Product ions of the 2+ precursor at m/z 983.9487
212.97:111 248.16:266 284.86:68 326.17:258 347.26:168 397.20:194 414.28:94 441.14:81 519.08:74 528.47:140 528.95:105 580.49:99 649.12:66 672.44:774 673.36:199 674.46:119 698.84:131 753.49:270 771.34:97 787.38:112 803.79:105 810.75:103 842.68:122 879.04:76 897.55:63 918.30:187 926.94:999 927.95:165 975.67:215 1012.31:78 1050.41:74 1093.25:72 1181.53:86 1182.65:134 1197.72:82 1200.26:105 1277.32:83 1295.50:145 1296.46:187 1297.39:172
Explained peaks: b2 = 212.97 | y2 = 248.16 | y3 = 347.26 | y6 = 672.44 | y6 iso1 = 673.36 | b7 = 771.34 | y7 = 787.38 | y14++ = 842.68 | b8 = 918.30 | b11 = 1295.50
Assignment: DPADEDKFDFDPLDVTK
Certainty: 0.99
PTMs: none
Molecular formula: C87H127N19O33
Theoretical neutral mass: 1965.8844 Da
Precursor mass error: -0.8 ppm
Bond coverage: 8 of 16
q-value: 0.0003
Precursor neutral mass: 1965.883 Da
Cleavage: one end was not made by the enzyme
Order taken from the database: D1-P2, D4-K7, D9-F10, P12-D14, T16-K17

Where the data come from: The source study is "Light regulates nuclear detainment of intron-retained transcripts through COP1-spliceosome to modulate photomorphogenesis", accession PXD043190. The sample was prepared from Arabidopsis thaliana. Sample conditions: genotype: DCS5 overexpression (YFP tag); treatment: immunoprecipitation bait DCS5 (YFP tag). The enzyme used for digestion was trypsin. Fragment spectra were generated by HCD and measured on Orbitrap Fusion. MS2 resolution: low (0.5 m/z tolerance).